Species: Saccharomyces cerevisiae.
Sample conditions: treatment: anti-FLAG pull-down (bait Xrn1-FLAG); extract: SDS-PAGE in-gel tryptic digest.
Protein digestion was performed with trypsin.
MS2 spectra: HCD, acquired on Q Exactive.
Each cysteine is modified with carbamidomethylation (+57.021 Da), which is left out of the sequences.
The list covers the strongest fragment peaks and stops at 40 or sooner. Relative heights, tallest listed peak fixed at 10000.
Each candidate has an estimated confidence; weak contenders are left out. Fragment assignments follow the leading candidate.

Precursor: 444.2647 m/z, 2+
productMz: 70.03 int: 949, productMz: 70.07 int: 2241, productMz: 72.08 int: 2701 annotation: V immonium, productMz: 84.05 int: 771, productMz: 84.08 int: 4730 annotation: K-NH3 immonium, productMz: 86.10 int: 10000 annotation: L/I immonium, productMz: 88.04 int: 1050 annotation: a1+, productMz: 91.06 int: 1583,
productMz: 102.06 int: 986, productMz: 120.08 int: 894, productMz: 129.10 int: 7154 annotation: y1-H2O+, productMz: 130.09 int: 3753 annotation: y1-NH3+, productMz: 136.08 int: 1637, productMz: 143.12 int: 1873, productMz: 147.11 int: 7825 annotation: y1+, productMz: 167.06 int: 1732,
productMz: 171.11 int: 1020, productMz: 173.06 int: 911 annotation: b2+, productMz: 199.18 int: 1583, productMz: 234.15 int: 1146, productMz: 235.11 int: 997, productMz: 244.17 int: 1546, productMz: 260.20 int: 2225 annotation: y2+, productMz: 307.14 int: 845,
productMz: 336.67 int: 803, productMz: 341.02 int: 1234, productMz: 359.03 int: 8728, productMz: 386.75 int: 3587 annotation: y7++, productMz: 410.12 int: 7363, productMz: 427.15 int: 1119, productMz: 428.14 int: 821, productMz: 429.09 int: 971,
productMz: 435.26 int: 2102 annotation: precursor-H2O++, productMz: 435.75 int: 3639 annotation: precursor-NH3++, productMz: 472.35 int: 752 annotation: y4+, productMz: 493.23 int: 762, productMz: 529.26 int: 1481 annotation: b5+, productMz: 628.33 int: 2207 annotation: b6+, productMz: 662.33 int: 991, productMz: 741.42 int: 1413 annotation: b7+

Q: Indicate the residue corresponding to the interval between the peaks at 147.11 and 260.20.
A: Here the gap is 113.09, a match for leucine or isoleucine (L/I) with its residue mass of 113.08.

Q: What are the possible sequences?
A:
1. N(deam)GDKLVLK | 0.99

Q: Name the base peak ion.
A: At m/z 86.10: L/I immonium, corresponding to the immonium ion of leucine or isoleucine.

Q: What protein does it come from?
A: Cell division control protein 73 (CDC73, Q06697), residues 14 to 21.

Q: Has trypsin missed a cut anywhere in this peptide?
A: Cleavage was missed after K4, for a total of 1.